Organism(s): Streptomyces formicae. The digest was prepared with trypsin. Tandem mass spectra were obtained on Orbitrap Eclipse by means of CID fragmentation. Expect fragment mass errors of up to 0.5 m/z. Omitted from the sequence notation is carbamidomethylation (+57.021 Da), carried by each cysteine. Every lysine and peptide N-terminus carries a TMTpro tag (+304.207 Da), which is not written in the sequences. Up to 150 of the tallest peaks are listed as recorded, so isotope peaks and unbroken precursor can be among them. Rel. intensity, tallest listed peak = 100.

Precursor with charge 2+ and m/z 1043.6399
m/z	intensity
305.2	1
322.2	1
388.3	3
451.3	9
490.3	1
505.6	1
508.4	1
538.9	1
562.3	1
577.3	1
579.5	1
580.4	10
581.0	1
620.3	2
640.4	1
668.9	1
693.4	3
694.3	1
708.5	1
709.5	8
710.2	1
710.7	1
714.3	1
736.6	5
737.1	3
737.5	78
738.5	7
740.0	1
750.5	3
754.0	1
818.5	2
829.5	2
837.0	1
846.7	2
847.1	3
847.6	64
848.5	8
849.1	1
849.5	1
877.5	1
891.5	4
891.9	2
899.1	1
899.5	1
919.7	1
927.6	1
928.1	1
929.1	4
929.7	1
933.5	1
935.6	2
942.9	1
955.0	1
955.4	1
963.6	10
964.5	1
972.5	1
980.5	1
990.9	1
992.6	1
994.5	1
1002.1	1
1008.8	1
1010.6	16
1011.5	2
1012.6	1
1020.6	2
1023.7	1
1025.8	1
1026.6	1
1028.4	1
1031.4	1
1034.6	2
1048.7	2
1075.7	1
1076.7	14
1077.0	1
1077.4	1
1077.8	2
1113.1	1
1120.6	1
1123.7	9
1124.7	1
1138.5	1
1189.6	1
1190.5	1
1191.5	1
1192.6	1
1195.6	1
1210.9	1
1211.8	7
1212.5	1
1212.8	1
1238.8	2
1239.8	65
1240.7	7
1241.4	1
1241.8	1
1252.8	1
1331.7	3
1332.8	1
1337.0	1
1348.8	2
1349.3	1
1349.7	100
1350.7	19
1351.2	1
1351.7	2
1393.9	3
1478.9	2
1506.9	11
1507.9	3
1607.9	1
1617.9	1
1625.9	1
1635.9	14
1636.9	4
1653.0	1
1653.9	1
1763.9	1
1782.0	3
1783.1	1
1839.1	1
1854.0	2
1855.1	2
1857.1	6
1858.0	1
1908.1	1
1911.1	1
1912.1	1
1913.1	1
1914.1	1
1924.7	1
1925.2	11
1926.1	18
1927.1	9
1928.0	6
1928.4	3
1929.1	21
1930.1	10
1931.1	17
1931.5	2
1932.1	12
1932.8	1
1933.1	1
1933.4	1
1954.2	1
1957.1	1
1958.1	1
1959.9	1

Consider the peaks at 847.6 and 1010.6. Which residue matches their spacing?
The gap is 163.0, which matches tyrosine (Y), residue mass 163.1.

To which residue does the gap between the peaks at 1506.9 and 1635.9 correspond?
With a residue mass of 129.0, glutamate (E) matches the gap of 129.0.

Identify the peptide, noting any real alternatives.
  KPELYPGIEK [0.99]

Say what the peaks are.
y9+ at 1349.7 | b1+ at 737.5 | b5+ at 1239.8 | y5+ at 847.6 | y9+ isotope at 1350.7 | y6+ at 1010.6 | b4+ at 1076.7 | b9+ at 1635.9 | b8+ at 1506.9 | b3+ at 963.6 | y2+ at 580.4 | y7+ at 1123.7 | y1+ at 451.3 | y5+ isotope at 848.5 | a1+ at 709.5 | b1+ isotope at 738.5 | b5+ isotope at 1240.7 | a5+ at 1211.8 | b9+ isotope at 1636.9 | y9-H2O+ at 1331.7 | b7+ at 1393.9 | b8+ isotope at 1507.9 | y4+ at 750.5 | y3+ at 693.4 | b9++ at 818.5 | y6+ isotope at 1011.5 | a4+ at 1048.7 | y5-H2O+ at 829.5 | a8+ at 1478.9 | y7+ isotope at 1124.7 | b3+ isotope at 964.5 | y3+ isotope at 694.3

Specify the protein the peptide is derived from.
Glycerophosphoryl diester phosphodiesterase (KY5_1899, A0A291Q610), residues 160 to 169.

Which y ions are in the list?
y1, y2, y3, y4, y5, y6, y7 and y9.